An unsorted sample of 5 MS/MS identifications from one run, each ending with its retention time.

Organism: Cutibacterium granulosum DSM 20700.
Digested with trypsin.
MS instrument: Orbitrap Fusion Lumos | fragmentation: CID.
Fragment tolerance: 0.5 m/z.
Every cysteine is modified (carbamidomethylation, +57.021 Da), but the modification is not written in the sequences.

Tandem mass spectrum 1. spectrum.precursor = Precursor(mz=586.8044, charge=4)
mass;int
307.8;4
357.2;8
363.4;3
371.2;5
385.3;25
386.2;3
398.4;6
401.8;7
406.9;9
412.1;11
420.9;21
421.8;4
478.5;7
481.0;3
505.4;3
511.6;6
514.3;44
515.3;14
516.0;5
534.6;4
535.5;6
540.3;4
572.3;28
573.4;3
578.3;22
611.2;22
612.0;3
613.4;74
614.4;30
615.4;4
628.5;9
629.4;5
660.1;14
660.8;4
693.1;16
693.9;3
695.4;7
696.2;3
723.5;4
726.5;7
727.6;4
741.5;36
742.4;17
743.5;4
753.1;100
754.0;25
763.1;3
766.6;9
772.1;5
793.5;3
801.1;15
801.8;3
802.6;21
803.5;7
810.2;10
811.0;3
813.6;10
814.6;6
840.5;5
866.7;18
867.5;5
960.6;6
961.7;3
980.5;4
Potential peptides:
- SHHNVGGLPEDLQFSLVEPLR (confidence 0.90)
Assignments:
* 385.3 = y3
* 386.2 = y3 iso1
* 514.3 = y4
* 515.3 = y4 iso1
* 572.3 = b11(2+)
* 578.3 = b16(3+)
* 611.2 = b17(3+)
* 613.4 = y5
* 614.4 = y5 iso1
* 693.1 = b13(2+)
* 723.5 = y12(2+)
* 726.5 = y6
* 727.6 = y6 iso1
* 753.1 = y20(3+)
* 766.6 = b14(2+)
* 772.1 = y13(2+)
* 801.1 = b15-18(2+)
* 810.2 = b15(2+)
* 813.6 = y7
* 814.6 = y7 iso1
* 866.7 = b16(2+)
* 960.6 = y8
* 961.7 = y8 iso1
* 980.5 = b18(2+)
Elution time: 59.4 minutes

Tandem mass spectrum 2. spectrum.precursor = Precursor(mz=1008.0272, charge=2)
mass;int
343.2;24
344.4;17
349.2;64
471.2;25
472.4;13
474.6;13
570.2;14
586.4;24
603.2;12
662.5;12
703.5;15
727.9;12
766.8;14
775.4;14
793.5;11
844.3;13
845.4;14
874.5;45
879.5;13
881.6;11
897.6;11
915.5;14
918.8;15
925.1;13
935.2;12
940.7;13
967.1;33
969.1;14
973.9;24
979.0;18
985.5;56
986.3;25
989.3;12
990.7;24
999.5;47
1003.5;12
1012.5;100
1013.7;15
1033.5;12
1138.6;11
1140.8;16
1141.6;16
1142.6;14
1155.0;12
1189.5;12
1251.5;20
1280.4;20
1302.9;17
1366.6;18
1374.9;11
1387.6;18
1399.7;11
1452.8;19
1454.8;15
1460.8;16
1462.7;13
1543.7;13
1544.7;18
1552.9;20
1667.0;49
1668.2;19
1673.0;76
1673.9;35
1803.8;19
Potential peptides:
- RADGTIVLADEVLTPDSSR (confidence 0.99)
Assignments:
* 343.2 = b3
* 349.2 = y3
* 586.4 = a6 or y11-18(2+)
* 662.5 = y6
* 775.4 = y7
* 874.5 = y8
* 879.5 = b9-18
* 897.6 = b9
* 999.5 = precursor-18(2+)
* 1003.5 = y9
* 1012.5 = b10
* 1141.6 = b11
* 1142.6 = b11 iso1
* 1189.5 = y11
* 1454.8 = b14
* 1667.0 = b16
* 1673.0 = y16
* 1673.9 = y16 iso1
Elution time: 53.1 minutes

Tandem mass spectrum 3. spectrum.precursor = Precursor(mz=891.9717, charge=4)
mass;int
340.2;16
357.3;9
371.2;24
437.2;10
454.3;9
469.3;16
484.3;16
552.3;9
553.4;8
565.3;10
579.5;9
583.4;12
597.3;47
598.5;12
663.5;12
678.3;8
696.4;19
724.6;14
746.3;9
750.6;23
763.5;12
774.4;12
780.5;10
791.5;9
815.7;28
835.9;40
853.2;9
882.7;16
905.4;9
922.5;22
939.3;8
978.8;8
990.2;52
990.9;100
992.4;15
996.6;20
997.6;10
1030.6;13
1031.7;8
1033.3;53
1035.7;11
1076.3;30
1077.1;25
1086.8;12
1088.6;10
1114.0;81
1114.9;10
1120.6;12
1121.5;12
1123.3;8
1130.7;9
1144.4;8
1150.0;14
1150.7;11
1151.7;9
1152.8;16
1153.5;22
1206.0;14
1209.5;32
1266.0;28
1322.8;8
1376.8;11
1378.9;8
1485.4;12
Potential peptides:
- LLLEQPDLLLLDEPTNHLDAESVNWLEGHLK (confidence 0.99)
Assignments:
* 340.2 = b3
* 437.2 = y4-17
* 454.3 = y4
* 469.3 = b4
* 565.3 = y5-18
* 583.4 = y5
* 597.3 = b5
* 598.5 = b5 iso1
* 696.4 = y6
* 791.5 = b7-18
* 922.5 = b8 or y16-18(2+)
* 990.2 = y26(3+)
* 996.6 = y8
* 997.6 = y8 iso1
* 1030.6 = y18(2+)
* 1033.3 = y27(3+)
* 1035.7 = b9
* 1076.3 = y28(3+)
* 1114.0 = y29(3+)
* 1130.7 = b10-18
* 1152.8 = y20(2+)
* 1209.5 = y21(2+)
* 1376.8 = b12
* 1378.9 = y24(2+)
Elution time: 75.3 minutes

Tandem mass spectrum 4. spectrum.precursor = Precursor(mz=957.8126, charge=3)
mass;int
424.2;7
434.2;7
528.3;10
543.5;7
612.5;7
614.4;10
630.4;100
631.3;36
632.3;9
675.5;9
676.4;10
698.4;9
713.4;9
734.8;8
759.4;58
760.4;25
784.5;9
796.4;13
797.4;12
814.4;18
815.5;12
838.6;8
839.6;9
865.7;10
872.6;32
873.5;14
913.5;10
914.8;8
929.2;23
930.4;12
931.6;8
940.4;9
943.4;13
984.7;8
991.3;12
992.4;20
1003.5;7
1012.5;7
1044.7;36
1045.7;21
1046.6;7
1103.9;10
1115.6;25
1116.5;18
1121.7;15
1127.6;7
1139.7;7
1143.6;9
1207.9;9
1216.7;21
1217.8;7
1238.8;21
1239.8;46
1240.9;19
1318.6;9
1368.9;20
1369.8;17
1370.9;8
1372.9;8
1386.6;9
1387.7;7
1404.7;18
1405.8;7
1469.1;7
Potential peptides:
- VVNEDGSIDWTTSPGGLVTALEPVMQR (confidence 0.99)
Assignments:
* 424.2 = b4-18
* 434.2 = y3
* 612.5 = y5-18
* 614.4 = b6
* 630.4 = y5
* 631.3 = y5 iso1
* 734.8 = y14(2+)
* 759.4 = y6
* 760.4 = y6 iso1
* 796.4 = b8-18
* 814.4 = b8
* 815.5 = b8 iso1
* 872.6 = y7
* 873.5 = y7 iso1
* 943.4 = y8
* 1044.7 = y9
* 1045.7 = y9 iso1
* 1115.6 = b10
* 1116.5 = b10 iso1
* 1121.7 = b22(2+)
* 1143.6 = y10
* 1216.7 = b11
* 1217.8 = b11 iso1
* 1238.8 = y11-18
* 1386.6 = y26(2+) or b13-18
* 1404.7 = b13
* 1405.8 = b13 iso1
Elution time: 76.1 minutes

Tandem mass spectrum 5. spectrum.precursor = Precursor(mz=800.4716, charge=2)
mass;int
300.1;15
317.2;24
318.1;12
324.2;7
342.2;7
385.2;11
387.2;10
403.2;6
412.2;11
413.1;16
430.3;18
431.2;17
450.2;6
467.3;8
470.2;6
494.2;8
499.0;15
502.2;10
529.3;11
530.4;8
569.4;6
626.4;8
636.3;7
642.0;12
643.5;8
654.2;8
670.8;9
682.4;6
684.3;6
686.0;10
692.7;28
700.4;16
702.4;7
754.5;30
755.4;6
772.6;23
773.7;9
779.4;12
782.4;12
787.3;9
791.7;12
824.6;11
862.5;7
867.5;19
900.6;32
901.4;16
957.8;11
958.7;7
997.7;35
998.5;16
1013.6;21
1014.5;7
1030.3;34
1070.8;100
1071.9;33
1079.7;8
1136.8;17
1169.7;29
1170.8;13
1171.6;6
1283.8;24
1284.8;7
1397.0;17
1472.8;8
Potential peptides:
- TDTLVGLKENVILGK (confidence 0.99)
Assignments:
* 300.1 = b3-18
* 317.2 = y3
* 403.2 = a4
* 413.1 = b4-18
* 430.3 = y4
* 502.2 = a5
* 529.3 = y5
* 569.4 = b6-18
* 626.4 = y6-17
* 642.0 = y12(2+)
* 643.5 = y6
* 682.4 = b7-18
* 692.7 = y13(2+)
* 700.4 = b7
* 772.6 = y7
* 773.7 = y7 iso1
* 791.7 = precursor-18(2+)
* 900.6 = y8
* 901.4 = y8 iso1
* 957.8 = b9
* 958.7 = b9 iso1
* 1013.6 = y9
* 1014.5 = y9 iso1
* 1070.8 = y10
* 1071.9 = y10 iso1
* 1169.7 = y11
* 1283.8 = b12
* 1284.8 = b12 iso1
* 1397.0 = b13
Elution time: 48.7 minutes